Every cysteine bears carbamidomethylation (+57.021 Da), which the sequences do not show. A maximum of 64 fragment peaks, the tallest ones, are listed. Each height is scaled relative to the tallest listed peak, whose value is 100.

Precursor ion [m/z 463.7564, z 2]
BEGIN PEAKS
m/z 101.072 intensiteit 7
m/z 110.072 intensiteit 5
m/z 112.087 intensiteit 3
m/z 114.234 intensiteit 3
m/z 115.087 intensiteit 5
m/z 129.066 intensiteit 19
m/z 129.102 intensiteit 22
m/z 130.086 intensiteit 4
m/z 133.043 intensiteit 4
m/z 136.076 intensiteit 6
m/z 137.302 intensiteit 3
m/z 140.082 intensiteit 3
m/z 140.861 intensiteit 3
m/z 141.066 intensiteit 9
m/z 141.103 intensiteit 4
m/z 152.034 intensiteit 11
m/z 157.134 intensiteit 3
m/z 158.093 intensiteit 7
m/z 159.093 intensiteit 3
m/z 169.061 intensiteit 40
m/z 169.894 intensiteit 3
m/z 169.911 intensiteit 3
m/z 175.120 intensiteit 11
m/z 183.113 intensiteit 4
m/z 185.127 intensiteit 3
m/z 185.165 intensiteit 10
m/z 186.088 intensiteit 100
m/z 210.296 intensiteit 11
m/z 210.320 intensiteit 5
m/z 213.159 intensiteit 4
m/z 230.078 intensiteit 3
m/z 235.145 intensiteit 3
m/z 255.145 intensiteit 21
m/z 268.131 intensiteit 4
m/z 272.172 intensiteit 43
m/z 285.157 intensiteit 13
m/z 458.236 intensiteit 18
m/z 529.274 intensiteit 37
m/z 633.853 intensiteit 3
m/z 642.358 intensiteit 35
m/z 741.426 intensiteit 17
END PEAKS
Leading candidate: GQVLAGEPR (prob. 99%)
Mods: none
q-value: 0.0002
Protein: Polyribonucleotide nucleotidyltransferase (pnp, Q0KCT4)
Location: 309-317
Measured neutral mass: 925.498 Da
Ions assigned:
BEGIN PEAKS
m/z 101.072 intensiteit 7 (imm Q)
m/z 110.072 intensiteit 5 (none)
m/z 112.087 intensiteit 3 (imm R-NH3)
m/z 114.234 intensiteit 3 (none)
m/z 115.087 intensiteit 5 (none)
m/z 129.066 intensiteit 19 (int. AG)
m/z 129.102 intensiteit 22 (none)
m/z 130.086 intensiteit 4 (none)
m/z 133.043 intensiteit 4 (none)
m/z 136.076 intensiteit 6 (none)
m/z 137.302 intensiteit 3 (none)
m/z 140.082 intensiteit 3 (none)
m/z 140.861 intensiteit 3 (none)
m/z 141.066 intensiteit 9 (none)
m/z 141.103 intensiteit 4 (none)
m/z 152.034 intensiteit 11 (none)
m/z 157.134 intensiteit 3 (int. LA-CO)
m/z 158.093 intensiteit 7 (a2)
m/z 159.093 intensiteit 3 (none)
m/z 169.061 intensiteit 40 (b2-NH3)
m/z 169.894 intensiteit 3 (none)
m/z 169.911 intensiteit 3 (none)
m/z 175.120 intensiteit 11 (y1)
m/z 183.113 intensiteit 4 (none)
m/z 185.127 intensiteit 3 (int. LA)
m/z 185.165 intensiteit 10 (int. VL-CO)
m/z 186.088 intensiteit 100 (b2)
m/z 210.296 intensiteit 11 (none)
m/z 210.320 intensiteit 5 (none)
m/z 213.159 intensiteit 4 (int. VL)
m/z 230.078 intensiteit 3 (none)
m/z 235.145 intensiteit 3 (none)
m/z 255.145 intensiteit 21 (y2-NH3)
m/z 268.131 intensiteit 4 (b3-NH3)
m/z 272.172 intensiteit 43 (y2)
m/z 285.157 intensiteit 13 (b3)
m/z 458.236 intensiteit 18 (y4)
m/z 529.274 intensiteit 37 (y5)
m/z 633.853 intensiteit 3 (none)
m/z 642.358 intensiteit 35 (y6)
m/z 741.426 intensiteit 17 (y7)
END PEAKS

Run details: Origin (species): Cupriavidus necator H16. Biotinylated promoter DNA on streptavidin magnetic beads pulled down proteins from French-press lysates. Eluates were separated by SDS-PAGE, then in-gel reduced, alkylated and trypsin-digested, and desalted on C18 StageTips. Analysis used a 50 cm C18 nanoLC column on a Q Exactive HF, DDA top10 HCD. Experimental condition: strain: Re2058/pCB113 (derived from H16); material: promoter pull-down eluate from crude protein extract; medium: mineral salts medium with canola oil and urea; treatment: promoter DNA pull-down. Protein cleavage by trypsin. MS/MS acquired on Q Exactive HF. These are deconvoluted peaks, so an ion of higher charge, the precursor included, can appear at its 1+ m/z.